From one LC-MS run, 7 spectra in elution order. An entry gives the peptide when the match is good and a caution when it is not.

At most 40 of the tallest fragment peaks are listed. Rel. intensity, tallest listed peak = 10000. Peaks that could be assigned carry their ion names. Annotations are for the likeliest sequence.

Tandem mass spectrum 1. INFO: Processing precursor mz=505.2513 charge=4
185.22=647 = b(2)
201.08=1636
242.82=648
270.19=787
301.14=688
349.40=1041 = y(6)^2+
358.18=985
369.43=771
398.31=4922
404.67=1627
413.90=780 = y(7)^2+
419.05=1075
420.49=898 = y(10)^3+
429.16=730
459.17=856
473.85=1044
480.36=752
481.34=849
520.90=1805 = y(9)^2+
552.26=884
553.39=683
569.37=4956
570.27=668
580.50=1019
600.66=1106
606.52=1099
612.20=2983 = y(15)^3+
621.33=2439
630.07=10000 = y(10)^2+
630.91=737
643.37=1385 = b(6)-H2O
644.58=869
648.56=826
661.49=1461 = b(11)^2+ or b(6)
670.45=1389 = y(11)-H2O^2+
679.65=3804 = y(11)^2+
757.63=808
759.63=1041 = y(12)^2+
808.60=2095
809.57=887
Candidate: ALTTNC[+57.0215]VW[+31.9898]TIEMKPGHK, probability 0.35
Observed mass: 2016.976 Da

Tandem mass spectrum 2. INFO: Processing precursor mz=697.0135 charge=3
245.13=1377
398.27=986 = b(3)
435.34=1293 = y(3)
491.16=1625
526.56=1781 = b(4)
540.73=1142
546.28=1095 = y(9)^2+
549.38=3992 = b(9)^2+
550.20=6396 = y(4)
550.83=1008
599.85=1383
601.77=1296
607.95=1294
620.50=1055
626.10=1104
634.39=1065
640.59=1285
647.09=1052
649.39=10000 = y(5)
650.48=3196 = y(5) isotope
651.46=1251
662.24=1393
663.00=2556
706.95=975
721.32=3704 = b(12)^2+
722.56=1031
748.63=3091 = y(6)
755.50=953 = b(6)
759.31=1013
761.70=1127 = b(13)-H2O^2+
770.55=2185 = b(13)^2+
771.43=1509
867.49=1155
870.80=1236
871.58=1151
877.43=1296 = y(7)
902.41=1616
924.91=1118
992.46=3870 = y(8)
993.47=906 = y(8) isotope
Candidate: RLQQTQN[+0.9840]QVDEVVDIM[+15.9949]R, probability 0.75 / RLQQTQNQ[+0.9840]VDEVVDIM[+15.9949]R, probability 0.15 / RLQQTQ[+0.9840]NQVDEVVDIM[+15.9949]R, probability 0.05
Observed mass: 2088.019 Da

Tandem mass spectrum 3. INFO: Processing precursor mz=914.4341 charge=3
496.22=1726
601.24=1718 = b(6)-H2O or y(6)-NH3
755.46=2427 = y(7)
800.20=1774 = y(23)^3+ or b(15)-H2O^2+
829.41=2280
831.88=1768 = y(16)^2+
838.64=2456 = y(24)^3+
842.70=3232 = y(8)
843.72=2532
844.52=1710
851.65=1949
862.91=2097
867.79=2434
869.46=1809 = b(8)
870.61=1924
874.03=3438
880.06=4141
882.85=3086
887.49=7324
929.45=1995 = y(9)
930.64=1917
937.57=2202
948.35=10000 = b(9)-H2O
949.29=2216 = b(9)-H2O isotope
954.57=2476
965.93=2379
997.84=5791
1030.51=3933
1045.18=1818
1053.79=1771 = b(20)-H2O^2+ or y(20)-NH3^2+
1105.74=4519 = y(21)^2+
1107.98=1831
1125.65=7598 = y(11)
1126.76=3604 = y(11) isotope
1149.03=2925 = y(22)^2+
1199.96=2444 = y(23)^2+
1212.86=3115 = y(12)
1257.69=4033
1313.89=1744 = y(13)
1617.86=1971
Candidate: EVDTSSEVPITTM[+15.9949]TSPVSSHITATGR with a sodium ion in place of a proton (+21.982 Da); the site is not settled, probability 0.40
Observed mass: 2740.280 Da

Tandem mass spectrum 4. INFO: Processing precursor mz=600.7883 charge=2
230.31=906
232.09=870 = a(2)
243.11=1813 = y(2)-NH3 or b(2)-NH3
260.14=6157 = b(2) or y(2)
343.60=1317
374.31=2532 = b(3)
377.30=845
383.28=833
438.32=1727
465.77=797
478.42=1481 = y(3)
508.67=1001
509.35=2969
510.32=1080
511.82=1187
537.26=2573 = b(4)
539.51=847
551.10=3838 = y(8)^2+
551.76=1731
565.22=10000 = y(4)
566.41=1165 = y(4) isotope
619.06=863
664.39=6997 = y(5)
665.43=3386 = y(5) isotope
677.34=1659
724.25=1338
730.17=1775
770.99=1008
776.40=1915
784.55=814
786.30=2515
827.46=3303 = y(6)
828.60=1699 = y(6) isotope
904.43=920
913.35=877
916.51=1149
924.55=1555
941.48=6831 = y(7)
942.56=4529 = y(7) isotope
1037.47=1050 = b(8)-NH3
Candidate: VC[+57.0215]NYVSW[+31.9898]IK, probability 0.65
Observed mass: 1199.562 Da

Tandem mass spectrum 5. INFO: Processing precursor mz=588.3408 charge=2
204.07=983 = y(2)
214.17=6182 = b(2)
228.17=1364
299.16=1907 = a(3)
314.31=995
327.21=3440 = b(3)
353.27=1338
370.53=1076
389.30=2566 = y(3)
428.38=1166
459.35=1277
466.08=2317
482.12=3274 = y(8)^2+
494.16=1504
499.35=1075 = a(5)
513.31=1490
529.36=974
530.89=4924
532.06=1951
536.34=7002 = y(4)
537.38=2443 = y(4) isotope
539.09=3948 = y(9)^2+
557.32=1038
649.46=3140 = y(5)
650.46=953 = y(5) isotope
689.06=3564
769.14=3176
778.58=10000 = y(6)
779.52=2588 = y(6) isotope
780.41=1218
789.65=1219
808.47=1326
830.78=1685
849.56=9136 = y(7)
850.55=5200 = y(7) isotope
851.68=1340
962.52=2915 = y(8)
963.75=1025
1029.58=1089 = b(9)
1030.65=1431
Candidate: VNLAELFK[+57.0215]GK, probability 0.75
Observed mass: 1174.667 Da

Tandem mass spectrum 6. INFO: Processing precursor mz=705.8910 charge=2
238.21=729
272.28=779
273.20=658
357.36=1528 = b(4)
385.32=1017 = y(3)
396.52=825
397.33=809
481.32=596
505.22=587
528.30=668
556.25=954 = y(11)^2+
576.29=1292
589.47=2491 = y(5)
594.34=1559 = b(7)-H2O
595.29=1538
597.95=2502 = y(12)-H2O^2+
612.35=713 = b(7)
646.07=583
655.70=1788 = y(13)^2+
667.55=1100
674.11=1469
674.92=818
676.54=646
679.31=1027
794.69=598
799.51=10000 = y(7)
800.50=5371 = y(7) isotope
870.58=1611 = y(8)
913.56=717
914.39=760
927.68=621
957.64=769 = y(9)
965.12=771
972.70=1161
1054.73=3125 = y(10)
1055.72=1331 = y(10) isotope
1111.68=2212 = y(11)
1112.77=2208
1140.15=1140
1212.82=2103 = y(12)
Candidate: TPTGPSAPLGFIPR, probability 0.99
Chemical formula: C65H103N17O18
Theoretical neutral mass: 1409.7667 Da
Explained intensity: 64%
Bonds covered: 9 of 13
Observed mass: 1409.767 Da
Specificity: one end was not made by the enzyme

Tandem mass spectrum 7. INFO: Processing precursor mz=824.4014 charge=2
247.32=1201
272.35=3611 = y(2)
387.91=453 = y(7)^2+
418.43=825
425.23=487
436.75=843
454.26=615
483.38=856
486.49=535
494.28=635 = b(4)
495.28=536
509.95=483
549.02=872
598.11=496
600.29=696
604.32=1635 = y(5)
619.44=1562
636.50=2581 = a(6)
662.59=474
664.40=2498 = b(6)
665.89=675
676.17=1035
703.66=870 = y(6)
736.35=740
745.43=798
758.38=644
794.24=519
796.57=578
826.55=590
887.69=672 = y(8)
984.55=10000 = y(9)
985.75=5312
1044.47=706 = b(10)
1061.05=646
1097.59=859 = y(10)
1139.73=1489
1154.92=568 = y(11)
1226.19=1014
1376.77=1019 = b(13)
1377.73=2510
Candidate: GFW[+31.9898]AGLPLAVC[+57.0215]GDPR, probability 0.85
Chemical formula: C74H110N20O21S
Theoretical neutral mass: 1646.7875 Da
Explained intensity: 49%
Bonds covered: 8 of 14
Observed mass: 1646.788 Da

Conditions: The analysed material came from Sus scrofa domesticus. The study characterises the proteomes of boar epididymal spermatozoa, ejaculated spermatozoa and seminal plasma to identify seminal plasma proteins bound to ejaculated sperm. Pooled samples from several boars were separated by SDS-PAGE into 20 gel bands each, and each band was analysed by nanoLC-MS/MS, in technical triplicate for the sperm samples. Recorded for this sample: strain: Pietrain; material: ejaculated spermatozoa; health: mature fertile; fraction: gel band 17; extract: SDS extraction, SDS-PAGE in-gel tryptic digest. Proteolysis was carried out with trypsin. Instrument used: LTQ Orbitrap Velos. Fragmentation used: CID. Fragment masses are of low resolution, good to about 0.5 m/z.